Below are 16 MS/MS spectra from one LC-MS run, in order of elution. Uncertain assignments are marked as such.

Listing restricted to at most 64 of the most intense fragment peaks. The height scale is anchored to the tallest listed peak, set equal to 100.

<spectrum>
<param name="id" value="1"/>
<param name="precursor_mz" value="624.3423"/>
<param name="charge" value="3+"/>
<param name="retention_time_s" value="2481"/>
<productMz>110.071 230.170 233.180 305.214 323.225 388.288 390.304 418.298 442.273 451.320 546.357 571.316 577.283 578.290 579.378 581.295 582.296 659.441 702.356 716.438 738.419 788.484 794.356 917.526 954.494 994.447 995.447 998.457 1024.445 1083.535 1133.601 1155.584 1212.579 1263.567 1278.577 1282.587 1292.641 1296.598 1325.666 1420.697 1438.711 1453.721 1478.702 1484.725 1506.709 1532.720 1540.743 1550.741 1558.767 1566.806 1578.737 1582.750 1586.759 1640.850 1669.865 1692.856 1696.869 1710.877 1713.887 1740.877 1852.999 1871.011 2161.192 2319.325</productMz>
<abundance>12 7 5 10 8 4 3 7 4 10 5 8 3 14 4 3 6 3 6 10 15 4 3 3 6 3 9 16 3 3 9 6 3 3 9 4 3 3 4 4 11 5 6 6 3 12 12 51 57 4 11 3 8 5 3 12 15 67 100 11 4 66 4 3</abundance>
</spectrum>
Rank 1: [TMTpro]-LQLEETDHQK[TMTpro] plus a sodium ion in place of a proton (+21.982 Da), site not determined
P(correct): 40%
Peak assignments:
immonium H	110.07
intact tag	305.21
a1	390.30
b1	418.30
y1	451.32
b2	546.36
y2	579.38
b3	659.44
y3	716.44
b4	788.48
b5	917.53
y5	954.49
y6	1083.54
b7	1155.58
y7	1212.58
b8	1292.64
y8	1325.67
b9	1420.70
y9	1453.72
precursor	1871.01

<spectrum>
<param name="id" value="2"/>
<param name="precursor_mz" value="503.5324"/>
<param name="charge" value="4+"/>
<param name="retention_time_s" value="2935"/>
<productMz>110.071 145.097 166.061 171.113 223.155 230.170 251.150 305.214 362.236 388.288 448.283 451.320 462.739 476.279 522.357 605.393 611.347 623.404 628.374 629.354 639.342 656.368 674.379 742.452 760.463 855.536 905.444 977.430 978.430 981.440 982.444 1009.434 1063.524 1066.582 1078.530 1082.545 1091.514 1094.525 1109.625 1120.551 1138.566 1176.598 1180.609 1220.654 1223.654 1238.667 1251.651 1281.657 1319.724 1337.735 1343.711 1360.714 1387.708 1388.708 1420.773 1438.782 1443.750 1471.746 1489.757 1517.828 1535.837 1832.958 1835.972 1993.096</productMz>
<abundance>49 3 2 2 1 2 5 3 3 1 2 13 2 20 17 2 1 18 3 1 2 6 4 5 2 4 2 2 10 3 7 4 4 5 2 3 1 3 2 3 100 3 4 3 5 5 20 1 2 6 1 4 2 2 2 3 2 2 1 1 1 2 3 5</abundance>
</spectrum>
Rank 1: [TMTpro]-GNPTVEVDLHTAK[TMTpro] with a sodium ion in place of a proton (+21.982 Da); the site is not settled
P(correct): 90%
Peak assignments:
immonium H	110.07
int. LH-CO	223.16
int. LH	251.15
intact tag	305.21
b1	362.24
a2	448.28
y1	451.32
b2	476.28
y2	522.36
y3-H2O	605.39
y3	623.40
b4-H2O	656.37
b4	674.38
y4-H2O	742.45
y4	760.46
y5-H2O	855.54
b8-H2O	1120.55
b8	1138.57
y8-H2O	1220.65
a9	1223.65
y8	1238.67
b9	1251.65
y9-H2O	1319.72
y9	1337.74
a10	1360.71
b10	1388.71
y10-H2O	1420.77
y10	1438.78
b11-H2O	1471.75
b11	1489.76
y11-H2O	1517.83
y11	1535.84

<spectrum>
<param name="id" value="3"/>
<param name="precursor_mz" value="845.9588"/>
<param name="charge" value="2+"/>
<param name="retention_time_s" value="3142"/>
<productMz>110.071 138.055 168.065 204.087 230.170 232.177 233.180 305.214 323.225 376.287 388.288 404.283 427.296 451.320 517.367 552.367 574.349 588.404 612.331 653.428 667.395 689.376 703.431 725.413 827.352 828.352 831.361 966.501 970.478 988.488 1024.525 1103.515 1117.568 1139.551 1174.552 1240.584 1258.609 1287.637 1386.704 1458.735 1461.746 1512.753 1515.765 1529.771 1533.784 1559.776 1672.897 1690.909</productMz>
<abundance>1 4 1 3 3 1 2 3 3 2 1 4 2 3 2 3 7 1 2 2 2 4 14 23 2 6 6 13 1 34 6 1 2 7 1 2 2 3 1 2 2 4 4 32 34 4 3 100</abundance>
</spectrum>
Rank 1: [TMTpro]-VLADPSDDTK[TMTpro] and a sodium ion in place of a proton (+21.982 Da), position not fixed by the fragments
P(correct): 90%
Peak assignments:
intact tag	305.21
a1	376.29
b1	404.28
y1	451.32
b2	517.37
y2	552.37
b3	588.40
y3	667.40
b4	703.43
y6-H2O	970.48
y6	988.49
b7	1024.53
y7	1103.52
b8	1139.55
y8	1174.55
y9	1287.64
precursor	1690.91

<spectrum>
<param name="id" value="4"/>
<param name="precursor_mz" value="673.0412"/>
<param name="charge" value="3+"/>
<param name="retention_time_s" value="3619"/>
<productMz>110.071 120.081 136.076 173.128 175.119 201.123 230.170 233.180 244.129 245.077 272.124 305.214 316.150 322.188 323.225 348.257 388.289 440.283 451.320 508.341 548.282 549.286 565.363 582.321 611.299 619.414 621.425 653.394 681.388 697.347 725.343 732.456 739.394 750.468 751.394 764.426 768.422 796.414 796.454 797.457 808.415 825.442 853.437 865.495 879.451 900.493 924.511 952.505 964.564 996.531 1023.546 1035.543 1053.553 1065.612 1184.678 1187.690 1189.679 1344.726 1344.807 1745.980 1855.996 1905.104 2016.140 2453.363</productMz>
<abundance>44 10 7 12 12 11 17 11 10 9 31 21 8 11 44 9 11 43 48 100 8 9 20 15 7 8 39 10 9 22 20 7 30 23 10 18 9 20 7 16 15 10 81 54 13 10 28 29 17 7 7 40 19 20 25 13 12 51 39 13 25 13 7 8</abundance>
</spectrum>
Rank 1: [TMTpro]-VD[Carbamidomethyl]YGGVTVDELGK[TMTpro]
P(correct): 70%
Peak assignments:
immonium Y	136.08
int. VT-CO	173.13
int. VT	201.12
int. DE	245.08
intact tag	305.21
int. TVD	316.15
y1	451.32
y2	508.34
y3	621.43
y4-H2O	732.46
b3	739.39
y4	750.47
a4	768.42
b4	796.41
a5	825.44
b5	853.44
y5	865.50
a6	924.51
b6	952.51
y6	964.56
b7-H2O	1035.54
b7	1053.55
y7	1065.61

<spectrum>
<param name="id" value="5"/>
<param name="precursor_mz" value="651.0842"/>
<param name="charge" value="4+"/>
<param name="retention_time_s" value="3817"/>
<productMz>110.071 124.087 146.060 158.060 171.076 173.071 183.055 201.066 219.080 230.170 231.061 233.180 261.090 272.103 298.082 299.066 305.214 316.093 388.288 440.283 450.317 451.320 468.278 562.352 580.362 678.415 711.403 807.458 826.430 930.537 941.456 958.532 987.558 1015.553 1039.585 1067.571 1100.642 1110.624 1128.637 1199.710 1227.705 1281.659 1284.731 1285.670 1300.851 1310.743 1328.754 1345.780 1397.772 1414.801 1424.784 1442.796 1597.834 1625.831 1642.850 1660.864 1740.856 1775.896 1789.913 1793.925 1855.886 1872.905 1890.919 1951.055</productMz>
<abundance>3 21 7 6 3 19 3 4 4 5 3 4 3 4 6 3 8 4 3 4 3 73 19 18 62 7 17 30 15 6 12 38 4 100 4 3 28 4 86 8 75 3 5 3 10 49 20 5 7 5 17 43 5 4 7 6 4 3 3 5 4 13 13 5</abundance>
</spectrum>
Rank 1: [TMTpro]-YPIEHGIITNW[Dioxidation]DDMEK[TMTpro]
P(correct): 90%
Intensity explained: 55%
Peak assignments:
immonium H	110.07
int. DD	231.06
int. ME	261.09
intact tag	305.21
a1	440.28
y1	451.32
b1	468.28
y2-H2O	562.35
y2	580.36
b3	678.42
y3	711.40
b4	807.46
y4	826.43
y5	941.46
a8	1199.71
b8	1227.71
b9-H2O	1310.74
b9	1328.75
a10	1414.80
b10-H2O	1424.78
b10	1442.80
b11-H2O	1642.85
b11	1660.86
b12	1775.90
b13-H2O	1872.91
b13	1890.92

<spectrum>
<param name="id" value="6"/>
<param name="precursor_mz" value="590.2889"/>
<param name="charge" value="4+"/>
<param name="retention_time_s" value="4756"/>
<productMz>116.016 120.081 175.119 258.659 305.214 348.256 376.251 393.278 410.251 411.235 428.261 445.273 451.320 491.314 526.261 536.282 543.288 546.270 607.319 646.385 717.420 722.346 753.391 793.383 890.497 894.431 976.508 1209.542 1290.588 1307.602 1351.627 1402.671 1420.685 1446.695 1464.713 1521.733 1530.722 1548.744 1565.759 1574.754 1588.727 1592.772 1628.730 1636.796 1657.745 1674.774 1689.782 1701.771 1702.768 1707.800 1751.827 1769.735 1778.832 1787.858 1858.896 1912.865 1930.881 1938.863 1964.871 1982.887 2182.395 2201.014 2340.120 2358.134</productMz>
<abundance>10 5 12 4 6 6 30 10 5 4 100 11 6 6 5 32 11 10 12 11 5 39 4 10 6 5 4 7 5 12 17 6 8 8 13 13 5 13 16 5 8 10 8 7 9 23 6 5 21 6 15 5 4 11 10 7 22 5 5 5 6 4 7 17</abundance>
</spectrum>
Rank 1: unidentified

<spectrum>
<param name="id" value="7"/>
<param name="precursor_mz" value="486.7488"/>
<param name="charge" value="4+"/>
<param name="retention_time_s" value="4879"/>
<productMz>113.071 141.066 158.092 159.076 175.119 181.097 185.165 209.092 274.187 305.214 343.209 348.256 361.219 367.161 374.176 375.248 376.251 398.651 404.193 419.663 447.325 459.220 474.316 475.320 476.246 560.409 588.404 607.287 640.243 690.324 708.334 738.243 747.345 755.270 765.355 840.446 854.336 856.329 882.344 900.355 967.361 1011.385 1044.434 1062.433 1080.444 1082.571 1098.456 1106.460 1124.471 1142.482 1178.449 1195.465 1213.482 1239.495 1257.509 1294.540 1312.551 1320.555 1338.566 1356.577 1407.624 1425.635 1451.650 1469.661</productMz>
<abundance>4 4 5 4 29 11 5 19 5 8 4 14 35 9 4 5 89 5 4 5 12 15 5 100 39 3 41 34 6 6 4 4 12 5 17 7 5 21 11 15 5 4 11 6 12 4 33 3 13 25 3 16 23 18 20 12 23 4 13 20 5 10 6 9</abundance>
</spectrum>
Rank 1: [TMTpro]-AVLVDLEPGTMDSVR + a calcium ion in place of two protons (+37.947 Da) (site open)
P(correct): 90%
Peak assignments:
int. GT-H2O	141.07
y1-NH3	158.09
int. GT	159.08
y1	175.12
y2	274.19
intact tag	305.21
y3-H2O	343.21
a1	348.26
y3	361.22
y7-H2O++	374.18
b1	376.25
a2	447.33
y4-NH3	459.22
b2	475.32
y4	476.25
a3	560.41
b3	588.40
y5	607.29
y6-H2O	690.32
y6	708.33
y7-H2O	747.35
y7	765.36
y9-H2O	1011.39
b7	1082.57
y10-H2O	1124.47
y10	1142.48
y11-H2O	1239.50
y11	1257.51
y12-H2O	1338.57
y12	1356.58
y13-H2O	1451.65
y13	1469.66

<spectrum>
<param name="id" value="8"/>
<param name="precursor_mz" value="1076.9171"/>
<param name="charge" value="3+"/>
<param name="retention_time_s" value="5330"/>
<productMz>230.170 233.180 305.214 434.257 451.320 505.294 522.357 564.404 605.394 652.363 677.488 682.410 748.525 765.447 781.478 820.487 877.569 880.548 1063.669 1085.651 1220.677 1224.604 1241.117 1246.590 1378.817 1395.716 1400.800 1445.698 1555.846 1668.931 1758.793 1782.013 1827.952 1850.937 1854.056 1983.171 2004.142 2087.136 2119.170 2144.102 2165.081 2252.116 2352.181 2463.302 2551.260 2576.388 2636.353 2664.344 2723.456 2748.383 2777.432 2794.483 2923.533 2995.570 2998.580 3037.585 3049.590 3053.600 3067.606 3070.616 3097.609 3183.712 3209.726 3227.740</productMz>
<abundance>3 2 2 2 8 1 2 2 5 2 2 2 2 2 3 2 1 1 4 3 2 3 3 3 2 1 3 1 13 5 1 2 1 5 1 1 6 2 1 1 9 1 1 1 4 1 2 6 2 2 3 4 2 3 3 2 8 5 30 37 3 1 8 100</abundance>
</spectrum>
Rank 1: [TMTpro]-EAFLNTEDK[TMTpro]GDSLDSVEALIK[TMTpro], carrying a sodium ion in place of a proton (+21.982 Da) at an undetermined site
P(correct): 75%
Peak assignments:
intact tag	305.21
b1	434.26
y1	451.32
b2	505.29
y2	564.40
b3	652.36
y3	677.49
y4	748.53
b4	765.45
y5	877.57
y7	1063.67
b8	1224.60
b17++	1241.12
y10	1378.82
b11	1850.94
b16	2352.18

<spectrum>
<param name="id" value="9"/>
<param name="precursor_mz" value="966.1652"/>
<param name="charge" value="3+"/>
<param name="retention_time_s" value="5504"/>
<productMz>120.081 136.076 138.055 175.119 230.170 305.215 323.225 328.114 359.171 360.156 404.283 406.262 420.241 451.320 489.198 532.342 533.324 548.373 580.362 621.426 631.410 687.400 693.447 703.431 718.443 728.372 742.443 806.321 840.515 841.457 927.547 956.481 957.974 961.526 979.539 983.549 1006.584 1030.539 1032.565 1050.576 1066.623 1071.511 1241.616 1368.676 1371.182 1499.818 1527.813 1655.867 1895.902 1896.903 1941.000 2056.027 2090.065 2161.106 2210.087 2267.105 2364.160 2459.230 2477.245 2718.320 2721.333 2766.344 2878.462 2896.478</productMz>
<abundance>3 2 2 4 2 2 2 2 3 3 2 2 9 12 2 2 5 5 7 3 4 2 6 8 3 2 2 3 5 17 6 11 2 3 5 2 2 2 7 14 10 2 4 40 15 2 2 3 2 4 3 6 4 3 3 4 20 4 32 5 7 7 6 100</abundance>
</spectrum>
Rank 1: none found

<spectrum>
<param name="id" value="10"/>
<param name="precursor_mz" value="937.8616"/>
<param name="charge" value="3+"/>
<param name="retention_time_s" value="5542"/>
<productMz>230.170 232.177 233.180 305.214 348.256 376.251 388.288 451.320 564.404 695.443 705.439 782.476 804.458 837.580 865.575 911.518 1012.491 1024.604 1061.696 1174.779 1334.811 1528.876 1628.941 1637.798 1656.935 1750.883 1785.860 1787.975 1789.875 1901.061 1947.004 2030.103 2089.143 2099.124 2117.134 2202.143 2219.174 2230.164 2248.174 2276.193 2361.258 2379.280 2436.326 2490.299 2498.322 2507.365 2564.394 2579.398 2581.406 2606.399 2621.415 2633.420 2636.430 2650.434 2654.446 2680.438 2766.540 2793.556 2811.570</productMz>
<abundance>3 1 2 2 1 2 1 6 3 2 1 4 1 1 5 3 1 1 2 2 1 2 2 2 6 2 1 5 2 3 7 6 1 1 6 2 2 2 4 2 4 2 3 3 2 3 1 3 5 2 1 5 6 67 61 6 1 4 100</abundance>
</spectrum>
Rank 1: unassigned

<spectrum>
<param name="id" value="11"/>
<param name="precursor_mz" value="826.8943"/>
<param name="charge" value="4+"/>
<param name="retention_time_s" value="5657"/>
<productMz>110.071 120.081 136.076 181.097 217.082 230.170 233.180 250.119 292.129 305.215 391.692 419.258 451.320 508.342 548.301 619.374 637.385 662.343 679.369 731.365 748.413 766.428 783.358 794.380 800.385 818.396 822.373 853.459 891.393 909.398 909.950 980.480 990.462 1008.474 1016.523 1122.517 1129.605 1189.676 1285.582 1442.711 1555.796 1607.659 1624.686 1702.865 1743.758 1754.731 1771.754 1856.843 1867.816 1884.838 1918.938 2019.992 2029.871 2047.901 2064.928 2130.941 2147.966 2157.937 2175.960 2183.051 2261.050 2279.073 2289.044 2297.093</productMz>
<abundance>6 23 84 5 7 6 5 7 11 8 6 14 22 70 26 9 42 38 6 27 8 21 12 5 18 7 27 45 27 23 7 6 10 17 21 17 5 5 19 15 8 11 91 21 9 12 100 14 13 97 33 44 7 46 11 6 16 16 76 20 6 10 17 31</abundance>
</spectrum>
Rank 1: [TMTpro]-NENC[Carbamidomethyl]SVNYTTDFIYQLYSEEGK[TMTpro] plus a sodium ion in place of a proton (+21.982 Da), site not determined
P(correct): 90%
Peak assignments:
immonium F	120.08
immonium Y	136.08
int. SE	217.08
int. YQ	292.13
intact tag	305.22
b1	419.26
y1	451.32
y2	508.34
b2	548.30
y3-H2O	619.37
y3	637.39
b3	662.34
y4-H2O	748.41
y4	766.43
a4	794.38
b4	822.37
y5	853.46
b5-H2O	891.39
b5	909.40
a6	980.48
b6-H2O	990.46
b6	1008.47
y6	1016.52
b7	1122.52
y7	1129.61
b8	1285.58
b11-NH3	1607.66
b11	1624.69
a12	1743.76
b12-NH3	1754.73
b12	1771.75
a13	1856.84
b13-NH3	1867.82
b13	1884.84
y13	1918.94
y14	2019.99
b14	2047.90
a15	2147.97
b15-H2O	2157.94
b15	2175.96
y15	2183.05
a16	2261.05
y16-H2O	2279.07
b16	2289.04
y16	2297.09

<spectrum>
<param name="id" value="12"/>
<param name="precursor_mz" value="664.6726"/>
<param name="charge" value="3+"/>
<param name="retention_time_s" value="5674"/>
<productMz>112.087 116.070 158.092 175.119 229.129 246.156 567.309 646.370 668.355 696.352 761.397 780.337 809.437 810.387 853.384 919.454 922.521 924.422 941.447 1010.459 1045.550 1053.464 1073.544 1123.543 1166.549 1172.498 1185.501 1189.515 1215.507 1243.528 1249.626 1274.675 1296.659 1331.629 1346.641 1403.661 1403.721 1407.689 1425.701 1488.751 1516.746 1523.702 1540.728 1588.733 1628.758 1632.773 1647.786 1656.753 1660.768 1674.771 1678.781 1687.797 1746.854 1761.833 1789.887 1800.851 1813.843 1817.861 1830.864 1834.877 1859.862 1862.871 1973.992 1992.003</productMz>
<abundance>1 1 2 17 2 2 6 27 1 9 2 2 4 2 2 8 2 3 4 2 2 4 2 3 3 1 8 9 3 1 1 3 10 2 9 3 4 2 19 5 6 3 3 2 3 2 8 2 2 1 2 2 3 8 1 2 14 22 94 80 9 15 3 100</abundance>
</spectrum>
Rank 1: [TMTpro]-FDEILEASDGIMVAR with a sodium ion in place of a proton (+21.982 Da); the site is not settled
P(correct): 90%
Peak assignments:
immonium R-NH3	112.09
y1-NH3	158.09
y1	175.12
y2-NH3	229.13
y2	246.16
b2	567.31
y6	646.37
a3	668.36
b3	696.35
y7	761.40
b4	809.44
b5	922.52
a6	1045.55
y10-NH3	1053.46
b6	1073.54
y11-NH3	1166.55
y12	1296.66
b9	1346.64
b10	1403.66
y13-H2O	1407.69
y13	1425.70
a11	1488.75
b11	1516.75
y14-NH3	1523.70
y14	1540.73
b12	1647.79
b13	1746.85
precursor	1992.00

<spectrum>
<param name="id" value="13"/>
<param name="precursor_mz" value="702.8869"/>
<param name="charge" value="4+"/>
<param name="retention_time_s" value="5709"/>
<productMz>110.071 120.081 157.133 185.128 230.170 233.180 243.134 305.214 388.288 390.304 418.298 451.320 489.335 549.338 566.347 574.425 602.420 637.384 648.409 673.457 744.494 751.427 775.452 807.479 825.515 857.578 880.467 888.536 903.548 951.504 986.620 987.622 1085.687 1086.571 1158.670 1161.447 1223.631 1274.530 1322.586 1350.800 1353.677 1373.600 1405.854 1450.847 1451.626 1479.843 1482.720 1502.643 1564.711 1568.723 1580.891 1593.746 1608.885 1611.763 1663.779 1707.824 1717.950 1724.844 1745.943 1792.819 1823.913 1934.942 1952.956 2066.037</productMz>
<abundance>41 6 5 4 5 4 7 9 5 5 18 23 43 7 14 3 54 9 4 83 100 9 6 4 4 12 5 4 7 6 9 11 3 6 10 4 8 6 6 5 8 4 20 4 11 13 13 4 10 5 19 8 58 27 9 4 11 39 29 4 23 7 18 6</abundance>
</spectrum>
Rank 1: unknown

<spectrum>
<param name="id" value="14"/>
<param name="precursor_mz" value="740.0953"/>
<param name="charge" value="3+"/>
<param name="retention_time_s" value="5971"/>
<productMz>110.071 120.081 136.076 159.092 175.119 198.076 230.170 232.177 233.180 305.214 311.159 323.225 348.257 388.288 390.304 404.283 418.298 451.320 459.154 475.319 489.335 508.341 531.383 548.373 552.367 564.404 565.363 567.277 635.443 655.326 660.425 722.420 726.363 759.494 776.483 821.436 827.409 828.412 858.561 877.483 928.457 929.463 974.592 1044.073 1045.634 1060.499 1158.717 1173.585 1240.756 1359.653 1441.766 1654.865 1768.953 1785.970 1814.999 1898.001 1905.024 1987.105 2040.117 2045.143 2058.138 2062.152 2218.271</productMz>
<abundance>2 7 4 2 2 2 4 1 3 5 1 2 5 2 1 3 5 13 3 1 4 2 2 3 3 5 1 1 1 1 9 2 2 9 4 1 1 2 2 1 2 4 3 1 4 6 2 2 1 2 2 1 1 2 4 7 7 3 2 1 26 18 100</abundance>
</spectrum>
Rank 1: [TMTpro]-VAC[Carbamidomethyl]ITEQVLTLVNK[TMTpro] with a sodium ion in place of a proton (+21.982 Da); the site is not settled
P(correct): 40%
Could also be: [TMTpro]-ILDAQRLEEFFTK[TMTpro] 15%
More than one peptide fits the precursor and some of the fragments.
Peak assignments for the first candidate:
intact tag	305.21
b1	404.28
y1	451.32
b2	475.32
y2	565.36
b10	1441.77
y13	1815.00
precursor	2218.27

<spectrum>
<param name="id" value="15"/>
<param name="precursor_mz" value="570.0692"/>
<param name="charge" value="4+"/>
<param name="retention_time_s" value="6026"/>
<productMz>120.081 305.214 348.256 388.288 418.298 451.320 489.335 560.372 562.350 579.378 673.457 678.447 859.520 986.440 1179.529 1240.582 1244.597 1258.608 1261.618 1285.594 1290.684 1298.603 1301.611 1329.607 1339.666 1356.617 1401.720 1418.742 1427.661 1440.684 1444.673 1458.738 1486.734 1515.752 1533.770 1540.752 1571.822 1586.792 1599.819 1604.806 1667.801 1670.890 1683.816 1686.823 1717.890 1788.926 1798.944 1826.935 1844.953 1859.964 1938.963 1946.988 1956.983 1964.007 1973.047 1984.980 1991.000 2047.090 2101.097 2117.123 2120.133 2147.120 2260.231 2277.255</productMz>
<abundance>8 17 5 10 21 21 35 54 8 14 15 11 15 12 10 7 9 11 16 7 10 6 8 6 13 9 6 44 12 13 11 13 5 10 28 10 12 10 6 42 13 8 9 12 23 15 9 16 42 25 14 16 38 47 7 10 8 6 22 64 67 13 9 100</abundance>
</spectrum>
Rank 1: not identified

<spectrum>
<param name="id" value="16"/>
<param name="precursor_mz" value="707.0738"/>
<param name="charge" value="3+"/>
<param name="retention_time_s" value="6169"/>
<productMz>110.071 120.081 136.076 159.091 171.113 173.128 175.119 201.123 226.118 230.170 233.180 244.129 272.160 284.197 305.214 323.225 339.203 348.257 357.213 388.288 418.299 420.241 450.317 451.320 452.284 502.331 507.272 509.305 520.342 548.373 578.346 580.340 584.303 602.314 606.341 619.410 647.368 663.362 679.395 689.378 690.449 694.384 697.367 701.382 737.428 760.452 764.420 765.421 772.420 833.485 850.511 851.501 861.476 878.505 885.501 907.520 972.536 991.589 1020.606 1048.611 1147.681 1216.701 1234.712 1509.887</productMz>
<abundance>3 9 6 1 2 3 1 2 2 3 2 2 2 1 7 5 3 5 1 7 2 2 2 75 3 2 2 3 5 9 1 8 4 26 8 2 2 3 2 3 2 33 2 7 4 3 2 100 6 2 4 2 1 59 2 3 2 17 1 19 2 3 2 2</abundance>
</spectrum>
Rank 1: [TMTpro]-FGANAILGVSLAVC[Trioxidation]K[TMTpro]
P(correct): 90%
Intensity explained: 80%
Peak assignments:
immonium F	120.08
int. LG	171.11
int. SL-CO	173.13
int. SL	201.12
int. GVS-H2O	226.12
int. GVS	244.13
int. SLA	272.16
int. ILG	284.20
intact tag	305.21
int. LGVS	357.21
y1	451.32
b1	452.28
b2	509.31
b3	580.34
y2-H2O	584.30
y2	602.31
b4	694.38
y3	701.38
a5	737.43
b5	765.42
y4	772.42
a6	850.51
b6-NH3	861.48
b6	878.51
y5	885.50
y6	972.54
b7	991.59
b8	1048.61
b9	1147.68
b10-H2O	1216.70
b10	1234.71

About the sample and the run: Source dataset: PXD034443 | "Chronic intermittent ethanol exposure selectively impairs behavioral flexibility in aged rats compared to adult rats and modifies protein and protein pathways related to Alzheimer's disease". Species: Rattus norvegicus. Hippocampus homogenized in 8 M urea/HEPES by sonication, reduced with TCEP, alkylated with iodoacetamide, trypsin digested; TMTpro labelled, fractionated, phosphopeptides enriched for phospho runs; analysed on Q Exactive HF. Sample details: material: hippocampus; time: aged (70 weeks old at start); tmt mix: ethanol gavage and water gavage rats; fraction: 22. Digestion enzyme: trypsin. The peptides were measured on Q Exactive HF.